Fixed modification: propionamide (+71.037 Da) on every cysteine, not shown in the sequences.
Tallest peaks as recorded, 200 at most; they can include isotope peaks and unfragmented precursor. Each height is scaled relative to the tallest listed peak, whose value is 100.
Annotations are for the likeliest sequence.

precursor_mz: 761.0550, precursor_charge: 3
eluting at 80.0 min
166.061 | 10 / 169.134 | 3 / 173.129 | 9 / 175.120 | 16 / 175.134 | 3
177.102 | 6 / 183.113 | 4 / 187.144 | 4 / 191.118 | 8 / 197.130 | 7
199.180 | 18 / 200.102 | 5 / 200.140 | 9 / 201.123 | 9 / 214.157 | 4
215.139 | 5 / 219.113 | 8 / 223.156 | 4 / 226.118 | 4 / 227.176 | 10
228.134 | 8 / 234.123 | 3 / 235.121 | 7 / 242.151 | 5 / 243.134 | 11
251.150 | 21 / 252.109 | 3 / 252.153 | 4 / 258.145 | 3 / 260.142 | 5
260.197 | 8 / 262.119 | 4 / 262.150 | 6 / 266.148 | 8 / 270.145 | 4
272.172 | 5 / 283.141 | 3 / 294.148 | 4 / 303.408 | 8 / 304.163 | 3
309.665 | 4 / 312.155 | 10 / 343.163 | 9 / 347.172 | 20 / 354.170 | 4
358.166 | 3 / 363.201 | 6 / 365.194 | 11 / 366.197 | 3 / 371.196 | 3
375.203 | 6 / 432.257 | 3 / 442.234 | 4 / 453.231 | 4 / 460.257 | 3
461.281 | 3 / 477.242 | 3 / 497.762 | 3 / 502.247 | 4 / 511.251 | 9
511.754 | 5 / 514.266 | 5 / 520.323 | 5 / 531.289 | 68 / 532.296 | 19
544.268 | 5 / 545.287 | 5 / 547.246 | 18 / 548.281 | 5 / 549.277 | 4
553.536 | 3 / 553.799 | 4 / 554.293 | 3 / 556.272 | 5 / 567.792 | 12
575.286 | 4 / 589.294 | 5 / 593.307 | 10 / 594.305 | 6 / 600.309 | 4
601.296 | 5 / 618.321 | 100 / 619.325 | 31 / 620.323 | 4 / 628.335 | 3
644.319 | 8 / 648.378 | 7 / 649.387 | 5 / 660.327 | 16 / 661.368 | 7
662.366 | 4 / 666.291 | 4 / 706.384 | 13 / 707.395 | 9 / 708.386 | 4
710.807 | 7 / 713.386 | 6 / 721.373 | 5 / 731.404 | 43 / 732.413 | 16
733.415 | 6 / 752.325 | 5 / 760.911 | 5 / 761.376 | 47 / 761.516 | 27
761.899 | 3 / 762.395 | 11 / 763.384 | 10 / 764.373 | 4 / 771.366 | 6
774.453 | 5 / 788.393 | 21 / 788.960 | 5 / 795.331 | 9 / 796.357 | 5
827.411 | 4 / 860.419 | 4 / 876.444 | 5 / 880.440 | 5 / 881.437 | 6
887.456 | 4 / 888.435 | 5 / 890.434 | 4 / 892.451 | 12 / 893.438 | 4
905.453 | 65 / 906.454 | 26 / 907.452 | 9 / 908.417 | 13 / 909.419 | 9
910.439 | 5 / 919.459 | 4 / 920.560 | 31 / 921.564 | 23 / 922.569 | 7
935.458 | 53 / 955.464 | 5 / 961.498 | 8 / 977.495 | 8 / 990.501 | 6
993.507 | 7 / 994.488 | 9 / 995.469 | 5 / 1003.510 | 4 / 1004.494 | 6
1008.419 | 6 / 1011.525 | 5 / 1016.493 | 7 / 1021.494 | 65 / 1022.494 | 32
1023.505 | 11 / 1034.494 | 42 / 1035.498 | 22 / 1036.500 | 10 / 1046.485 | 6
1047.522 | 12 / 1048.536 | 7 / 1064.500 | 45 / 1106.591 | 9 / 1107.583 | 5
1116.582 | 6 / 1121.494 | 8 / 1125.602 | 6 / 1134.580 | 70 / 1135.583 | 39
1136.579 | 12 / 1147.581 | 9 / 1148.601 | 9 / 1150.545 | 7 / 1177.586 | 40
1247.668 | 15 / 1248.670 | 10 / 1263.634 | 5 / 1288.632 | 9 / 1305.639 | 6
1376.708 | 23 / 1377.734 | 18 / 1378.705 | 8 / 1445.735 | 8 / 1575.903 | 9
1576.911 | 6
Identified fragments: 175.120: y1 +R, 262.150: y2 +S, 363.201: y3 +T, 531.289: y5 +PA, 266.148: y5^2, 618.321: y6 +S, 309.665: y6^2, 731.404: y7 +L, 905.453: y8 +C, 453.231: y8^2, 1034.494: y9 +E, 1147.581: y10 +L, 227.176: b2 +II, 520.323: b5 +GVH, 648.378: b6 +Q, 892.451: b8 +ED, 1021.494: b9 +E, 511.251: b9^2, 1134.580: b10 +L, 567.792: b10^2, 1247.668: b11 +L, 1376.708: b12 +E, 514.266: y5-NH3, 600.309: y6-H2O, 601.296: y6-NH3, 713.386: y7-H2O, 888.435: y8-NH3, 1016.493: y9-H2O, 502.247: b9-H2O^2, 1116.582: b10-H2O, 199.180: a2, 993.507: a9, 1106.591: a10, 173.129: int(LS-CO), 183.113: int(LS-H2O), 201.123: int(LS), 215.139: int(EL-CO), 243.134: int(EL), 270.145: int(PAT), 365.194: int(VHQ), 366.197: int(VHQ) iso1, 511.754: b9^2 iso1, 532.296: y5 iso1, 619.325: y6 iso1, 620.323: y6 iso2, 649.387: b6 iso1, 732.413: y7 iso1, 733.415: y7 iso2, 906.454: y8 iso1, 907.452: y8 iso2, 1022.494: b9 iso1, 1023.505: b9 iso2, 1035.498: y9 iso1, 1036.500: y9 iso2, 1135.583: b10 iso1, 1136.579: b10 iso2, 1248.670: b11 iso1
First choice: IIGVHQEDELLECLSPATSR [confident, 99%]
Theoretical neutral mass: 2280.1420 Da
Precursor error: +0.5 ppm
Matched intensity: 49%
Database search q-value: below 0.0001
Taxon: Homo sapiens
Residues the ladder does not order: G3-H5, E7-D8, P16-A17

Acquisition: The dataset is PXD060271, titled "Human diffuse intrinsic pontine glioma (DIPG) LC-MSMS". The sample material stems from Homo sapiens. enzyme=trypsin. Run on Q Exactive HF, fragmented with HCD.